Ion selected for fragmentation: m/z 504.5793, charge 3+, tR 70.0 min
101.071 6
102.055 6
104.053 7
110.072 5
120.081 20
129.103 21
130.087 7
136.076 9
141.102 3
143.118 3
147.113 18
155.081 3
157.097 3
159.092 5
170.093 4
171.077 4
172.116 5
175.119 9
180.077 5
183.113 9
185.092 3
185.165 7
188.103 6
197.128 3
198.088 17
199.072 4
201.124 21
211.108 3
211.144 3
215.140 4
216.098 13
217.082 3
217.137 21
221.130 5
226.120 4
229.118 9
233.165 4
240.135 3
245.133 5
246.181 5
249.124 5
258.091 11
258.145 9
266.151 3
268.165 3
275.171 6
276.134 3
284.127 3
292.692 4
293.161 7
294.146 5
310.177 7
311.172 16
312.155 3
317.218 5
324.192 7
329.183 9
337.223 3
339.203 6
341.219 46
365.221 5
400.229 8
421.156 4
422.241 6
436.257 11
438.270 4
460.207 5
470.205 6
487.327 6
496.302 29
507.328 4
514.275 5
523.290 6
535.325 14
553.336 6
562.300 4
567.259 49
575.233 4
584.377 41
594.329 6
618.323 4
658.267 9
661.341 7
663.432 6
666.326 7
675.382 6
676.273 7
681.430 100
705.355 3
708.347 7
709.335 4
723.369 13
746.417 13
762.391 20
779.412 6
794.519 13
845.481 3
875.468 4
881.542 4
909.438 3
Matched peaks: y1 +K at 147.113, y2 +Q at 275.171, y3 +F at 422.241, y4 +T at 523.290, y5 +A at 594.329, y6 +E at 723.369, b4 at 460.207, b5 +D at 575.233, b6 +T at 676.273, y1-H2O at 129.103, y1-NH3 at 130.087, y2-NH3 at 258.145, y6-H2O at 705.355, b2-H2O at 226.120, b3-H2O++ at 171.077, b6-H2O at 658.267, immonium Q at 101.071, immonium E at 102.055, immonium F at 120.081
First choice: DKDTDTIEATFQK (prob. 90%)
Molecular formula: C64H102N16O26
Theoretical neutral mass: 1510.7151 Da
Precursor mass error: +0.6 ppm
Explained intensity: 18%
Further peaks fit a co-eluting peptide: QSLPPGLAVK, 2+, precursor 505.31. Ions: b2 at 216.098, y2 at 246.181, y3 at 317.218, b3 at 329.183, y5 at 487.327, y6 at 584.377, y7 at 681.430, y8 at 794.519, y9 at 881.542

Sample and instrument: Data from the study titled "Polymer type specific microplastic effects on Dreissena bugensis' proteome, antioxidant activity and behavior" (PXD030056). Source species: Dreissena rostriformis bugensis. Quagga mussels (Dreissena bugensis) were exposed for nine days to microplastic particles of polyamide, polyethylene terephthalate, polystyrene or polylactic acid, or to ground mussel shell as a natural particle control. Behaviour, antioxidant enzyme activity and the digestive gland proteome were compared between exposure groups. Recorded for this sample: material: digestive gland. The proteins had been digested by trypsin. Measurements were performed with Q Exactive HF-X as the instrument.